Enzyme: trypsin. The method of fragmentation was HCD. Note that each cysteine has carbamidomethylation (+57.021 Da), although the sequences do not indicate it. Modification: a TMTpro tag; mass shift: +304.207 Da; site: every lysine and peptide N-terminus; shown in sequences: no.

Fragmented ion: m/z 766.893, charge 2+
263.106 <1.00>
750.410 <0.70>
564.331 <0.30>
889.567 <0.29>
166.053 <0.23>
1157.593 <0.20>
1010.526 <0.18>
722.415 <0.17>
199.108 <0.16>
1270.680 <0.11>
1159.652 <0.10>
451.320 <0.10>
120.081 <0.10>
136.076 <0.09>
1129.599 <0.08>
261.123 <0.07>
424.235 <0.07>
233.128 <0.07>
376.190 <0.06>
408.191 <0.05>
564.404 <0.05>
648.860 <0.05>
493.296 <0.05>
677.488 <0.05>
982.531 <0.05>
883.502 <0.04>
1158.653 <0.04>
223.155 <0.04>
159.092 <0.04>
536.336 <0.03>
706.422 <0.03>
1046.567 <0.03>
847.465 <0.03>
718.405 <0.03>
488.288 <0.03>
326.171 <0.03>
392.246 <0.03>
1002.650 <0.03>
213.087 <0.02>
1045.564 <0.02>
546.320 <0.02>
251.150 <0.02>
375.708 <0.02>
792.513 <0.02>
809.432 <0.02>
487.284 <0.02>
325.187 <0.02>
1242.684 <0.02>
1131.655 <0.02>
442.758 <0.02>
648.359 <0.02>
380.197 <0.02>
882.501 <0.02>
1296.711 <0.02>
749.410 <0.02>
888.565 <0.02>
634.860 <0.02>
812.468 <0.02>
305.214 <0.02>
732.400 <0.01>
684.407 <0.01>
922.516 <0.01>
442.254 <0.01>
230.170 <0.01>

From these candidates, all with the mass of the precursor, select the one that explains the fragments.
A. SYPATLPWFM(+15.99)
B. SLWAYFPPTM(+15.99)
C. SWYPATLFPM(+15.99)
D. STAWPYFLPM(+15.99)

Selected: D, STAWPYFLPM(+15.99). b and y ion matches: 2 for A, 2 for B, 5 for C and 11 for D.

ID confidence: 0.95
Could also be: STAWPYFLP(+15.99)M, 0.05
Interpreted peaks, assuming the first: 166.053 (y1 +M(+15.99)); 263.106 (y2 +P); 376.190 (y3 +L); 392.246 (b1 +S); 493.296 (b2 +T); 564.331 (b3 +A); 750.410 (b4 +W); 847.465 (b5 +P); 1010.526 (b6 +Y); 1157.593 (b7 +F); 1270.680 (b8 +L); 199.108 (y2-CH4SO); 546.320 (b3-H2O); 732.400 (b4-H2O); 536.336 (a3); 722.415 (a4); 982.531 (a6); 1129.599 (a7); 1242.684 (a8); 233.128 (internal PY-CO); 261.123 (internal PY); 408.191 (internal PYF); 120.081 (imm F); 136.076 (imm Y); 159.092 (imm W); 305.214 (intact tag)